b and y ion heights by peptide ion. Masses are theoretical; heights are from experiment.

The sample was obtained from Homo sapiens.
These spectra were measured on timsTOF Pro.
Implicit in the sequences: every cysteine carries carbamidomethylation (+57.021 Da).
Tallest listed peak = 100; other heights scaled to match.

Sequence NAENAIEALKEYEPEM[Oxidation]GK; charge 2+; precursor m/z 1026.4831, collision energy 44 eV
315.130 <64.9> <b3>
351.170 <48.7> <y3>
429.173 <33.3> <b4>
480.212 <20.5> <y4>
500.210 <59.8> <b5>
577.265 <69.2> <y5>
613.294 <32.5> <b6>
706.308 <61.5> <y6>
742.337 <57.3> <b7>
813.374 <43.6> <b8>
869.371 <29.1> <y7>
926.458 <50.4> <b9>
998.414 <100.0> <y8>
1126.509 <31.6> <y9>
1183.595 <41.0> <b11>
1239.593 <23.9> <y10>
1310.630 <22.2> <y11>
1346.659 <11.1> <b12>
1439.672 <31.6> <y12>

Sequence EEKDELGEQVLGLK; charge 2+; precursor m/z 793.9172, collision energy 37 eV
259.092 <25.1> <b2>
260.197 <20.9> <y2>
317.218 <29.3> <y3>
387.187 <28.9> <b3>
430.302 <97.5> <y4>
502.214 <23.9> <b4>
529.371 <53.6> <y5>
631.257 <22.6> <b5>
657.429 <27.6> <y6>
744.341 <20.5> <b6>
843.493 <100.0> <y8>
930.405 <16.7> <b8>
956.578 <17.2> <y9>
1058.464 <20.9> <b9>
1085.620 <18.8> <y10>
1200.647 <23.9> <y11>
1270.616 <10.9> <b11>
1327.638 <18.8> <b12>
1328.742 <12.5> <y12>
1457.785 <4.6> <y13>

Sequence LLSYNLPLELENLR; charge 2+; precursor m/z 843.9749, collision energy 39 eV
227.175 <29.8> <b2>
288.203 <7.6> <y2>
314.207 <40.4> <b3>
402.246 <20.9> <y3>
477.271 <17.6> <b4>
531.289 <30.5> <y4>
591.314 <39.1> <b5>
644.373 <51.0> <y5>
704.398 <53.7> <b6>
773.415 <13.9> <y6>
886.499 <12.6> <y7>
983.552 <100.0> <y8>
1043.577 <3.3> <b9>
1096.636 <18.9> <y9>
1156.661 <6.6> <b10>
1210.679 <13.9> <y10>
1373.742 <3.6> <y11>
1460.774 <22.2> <y12>

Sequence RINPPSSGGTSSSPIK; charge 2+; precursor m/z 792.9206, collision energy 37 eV
260.197 <58.3> <y2>
357.250 <50.5> <y3>
384.235 <100.0> <b3>
481.288 <38.5> <b4>
618.346 <24.2> <y6>
967.496 <49.4> <b10>
1201.606 <62.6> <y13>
1228.592 <41.7> <b13>

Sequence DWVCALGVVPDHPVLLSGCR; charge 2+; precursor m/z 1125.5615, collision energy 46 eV
401.182 <60.0> <b3>
561.213 <63.1> <b4>
745.334 <90.8> <b6>
802.355 <90.8> <b7>
901.424 <61.5> <b8>
901.492 <100.0> <y8>
1038.551 <60.0> <y9>
1250.631 <67.7> <y11>
1349.699 <35.4> <y12>
1505.789 <43.1> <y14>
1545.752 <15.4> <b14>

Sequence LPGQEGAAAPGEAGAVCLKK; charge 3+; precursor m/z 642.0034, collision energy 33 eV
275.208 <72.2> <y2>
388.228 <65.4> <y7++>
396.224 <45.1> <b4>
525.267 <40.6> <b5>
548.323 <27.8> <y4>
565.305 <72.2> <y11++>
582.288 <55.6> <b6>
600.824 <40.6> <y12++>
636.342 <30.8> <y13++>
653.325 <31.6> <b7>
700.372 <50.4> <y15++>
718.428 <31.6> <y6>
724.362 <42.8> <b8>
775.449 <42.8> <y7>
795.400 <45.1> <b9>
846.487 <100.0> <y8>
892.452 <35.3> <b10>
949.474 <36.8> <b11>
975.529 <33.1> <y9>
1032.551 <36.1> <y10>
1078.516 <13.5> <b12>
1129.603 <48.1> <y11>

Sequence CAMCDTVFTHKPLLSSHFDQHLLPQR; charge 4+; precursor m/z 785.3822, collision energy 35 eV
382.232 <44.1> <y6++>
400.230 <60.8> <y3>
446.262 <100.0> <y7++>
513.314 <58.7> <y4>
626.398 <58.7> <y5>
689.355 <35.0> <y11++>
732.871 <45.5> <y12++>
763.457 <26.6> <y6>
781.352 <21.0> <b13++>
789.413 <36.4> <y13++>
891.516 <35.0> <y7>
894.481 <81.1> <y15++>
958.529 <46.9> <y16++>
1006.543 <48.2> <y8>
1077.582 <15.4> <y18++>
1124.503 <7.7> <b19++>

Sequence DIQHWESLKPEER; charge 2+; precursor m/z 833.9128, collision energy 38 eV
304.162 <100.0> <y2>
357.177 <40.3> <b3>
433.204 <51.6> <y3>
494.236 <54.8> <b4>
530.257 <40.9> <y4>
658.352 <39.3> <y5>
680.315 <85.0> <b5>
771.436 <26.3> <y6>
809.358 <24.2> <b6>
858.468 <24.2> <y7>
896.390 <6.5> <b7>
987.511 <49.5> <y8>
1137.569 <26.3> <b9>
1173.590 <30.1> <y9>
1234.621 <5.4> <b10>

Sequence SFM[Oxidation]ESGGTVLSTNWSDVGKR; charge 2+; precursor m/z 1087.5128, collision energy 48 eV
360.235 <48.7> <y3>
382.143 <57.7> <b3>
459.304 <70.3> <y4>
511.186 <100.0> <b4>
574.331 <31.5> <y5>
598.218 <43.2> <b5>
655.239 <53.2> <b6>
661.363 <55.9> <y6>
712.261 <11.7> <b7>
813.308 <37.8> <b8>
847.442 <46.9> <y7>
912.377 <41.4> <b9>
961.485 <41.4> <y8>
1025.461 <26.1> <b10>
1062.533 <24.3> <y9>
1149.565 <54.9> <y10>
1262.649 <43.2> <y11>
1327.583 <45.9> <b13>
1462.765 <39.6> <y13>
1600.695 <9.9> <b15>
1663.840 <26.1> <y16>

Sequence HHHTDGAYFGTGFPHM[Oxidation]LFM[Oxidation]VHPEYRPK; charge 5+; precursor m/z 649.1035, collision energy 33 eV
244.166 <47.8> <y2>
257.119 <32.3> <b4++>
275.125 <52.2> <b2>
314.633 <64.5> <b5++>
343.144 <66.5> <b6++>
378.662 <97.4> <b7++>
395.216 <34.8> <y6++>
400.267 <43.9> <y3>
412.184 <23.9> <b3>
460.194 <49.7> <b8++>
463.746 <45.2> <y7++>
513.232 <36.8> <b4>
513.280 <35.5> <y8++>
533.728 <57.4> <b9++>
562.239 <50.3> <b10++>
563.330 <62.6> <y4>
612.763 <63.9> <b11++>
628.259 <47.1> <b5>
641.273 <29.7> <b12++>
660.332 <39.4> <y10++>
685.280 <47.1> <b6>
692.373 <43.9> <y5>
716.874 <33.5> <y11++>
756.317 <100.0> <b7>
789.425 <39.4> <y6>
790.392 <34.2> <y12++>
858.921 <56.8> <y13++>
907.447 <61.9> <y14++>
919.381 <22.6> <b8>
926.484 <20.6> <y7>
1009.492 <36.8> <y16++>
1025.553 <38.1> <y8>
1066.449 <13.5> <b9>
1172.588 <41.9> <y9>
1281.540 <6.5> <b12>

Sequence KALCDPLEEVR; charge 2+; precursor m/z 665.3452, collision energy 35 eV
274.187 <53.8> <y2>
313.223 <39.5> <b3>
473.254 <40.8> <b4>
532.273 <30.6> <y4>
588.281 <69.4> <b5>
645.357 <32.0> <y5>
742.409 <100.0> <y6>
798.418 <32.6> <b7>
857.436 <62.6> <y7>
927.460 <29.2> <b8>
1017.467 <36.7> <y8>
1056.503 <18.4> <b9>
1130.551 <21.8> <y9>
1201.588 <21.8> <y10>

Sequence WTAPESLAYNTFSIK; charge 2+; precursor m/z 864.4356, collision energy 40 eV
288.134 <64.0> <b2>
347.229 <84.0> <y3>
359.171 <74.7> <b3>
494.297 <58.6> <y4>
585.267 <36.0> <b5>
595.345 <76.0> <y5>
672.299 <65.3> <b6>
709.388 <100.0> <y6>
856.420 <72.0> <b8>
872.451 <77.3> <y7>
943.488 <62.6> <y8>
1019.483 <34.7> <b9>
1056.572 <69.3> <y9>
1143.604 <56.0> <y10>
1369.700 <56.0> <y12>
1440.737 <76.0> <y13>